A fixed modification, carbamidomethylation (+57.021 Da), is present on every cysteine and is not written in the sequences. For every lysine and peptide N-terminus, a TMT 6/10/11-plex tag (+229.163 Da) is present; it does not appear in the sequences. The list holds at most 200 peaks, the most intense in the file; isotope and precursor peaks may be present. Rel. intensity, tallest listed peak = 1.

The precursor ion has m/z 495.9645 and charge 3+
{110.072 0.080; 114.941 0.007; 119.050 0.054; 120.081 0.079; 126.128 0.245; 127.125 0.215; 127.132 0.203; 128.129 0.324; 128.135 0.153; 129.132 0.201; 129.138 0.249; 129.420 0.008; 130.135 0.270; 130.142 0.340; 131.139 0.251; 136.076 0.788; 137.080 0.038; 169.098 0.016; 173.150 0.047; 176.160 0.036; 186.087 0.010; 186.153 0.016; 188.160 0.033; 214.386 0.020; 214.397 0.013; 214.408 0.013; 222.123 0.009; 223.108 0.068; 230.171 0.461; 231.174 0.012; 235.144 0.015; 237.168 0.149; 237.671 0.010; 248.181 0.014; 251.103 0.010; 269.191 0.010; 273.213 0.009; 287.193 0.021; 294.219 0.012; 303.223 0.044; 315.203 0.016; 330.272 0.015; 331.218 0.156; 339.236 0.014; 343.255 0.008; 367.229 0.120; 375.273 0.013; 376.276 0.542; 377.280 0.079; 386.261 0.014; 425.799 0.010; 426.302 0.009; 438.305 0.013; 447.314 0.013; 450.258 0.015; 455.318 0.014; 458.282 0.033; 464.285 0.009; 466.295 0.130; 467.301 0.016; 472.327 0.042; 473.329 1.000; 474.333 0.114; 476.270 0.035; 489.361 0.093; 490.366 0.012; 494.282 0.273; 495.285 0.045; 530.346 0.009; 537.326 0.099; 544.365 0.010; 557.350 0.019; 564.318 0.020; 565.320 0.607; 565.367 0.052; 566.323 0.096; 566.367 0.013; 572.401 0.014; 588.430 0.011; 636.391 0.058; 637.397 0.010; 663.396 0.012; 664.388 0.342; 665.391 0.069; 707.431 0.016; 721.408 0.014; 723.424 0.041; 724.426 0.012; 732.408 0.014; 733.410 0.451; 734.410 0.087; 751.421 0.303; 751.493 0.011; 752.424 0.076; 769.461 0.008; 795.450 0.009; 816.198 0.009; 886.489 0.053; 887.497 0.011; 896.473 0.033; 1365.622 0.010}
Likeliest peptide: TYAVSYVPK (prob. 0.99)
Theoretical neutral mass: 1484.8645 Da
Explained intensity: 86%
Species: Mus musculus
Residues the ladder does not order: none
Fragment ions:
mz,ion
473.329,y2
136.076,imm(Y)
565.320,b3
376.276,y1
230.171,tag ion
733.410,b5-H2O
664.388,b4
130.142,tag reporter
128.129,tag reporter
751.421,b5
494.282,b2
130.135,tag reporter
131.139,tag reporter
129.138,tag reporter
126.128,tag reporter
127.125,tag reporter
127.132,tag reporter
129.132,tag reporter
331.218,b1
128.135,tag reporter
237.168,y2 2+
474.333,y2 13C
537.326,a3
566.323,b3 13C
734.410,b5-H2O 13C
377.280,y1 13C
752.424,b5 13C
665.391,b4 13C
223.108,internal-SY-CO
636.391,a4
495.285,b2 13C
303.223,a1
723.424,a5
137.080,imm(Y) 13C
476.270,b2-H2O
896.473,b6-H2O
572.401,y3
455.318,y2-H2O
231.174,tag ion 13C
724.426,a5 13C
251.103,internal-SY
237.671,y2 2+ 13C
637.397,a4 13C

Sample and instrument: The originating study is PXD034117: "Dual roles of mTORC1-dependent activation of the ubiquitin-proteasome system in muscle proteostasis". This one is from Mus musculus. Recorded for this sample: material: skeletal muscle. The peptides result from digestion with trypsin. Instrument | Q Exactive HF.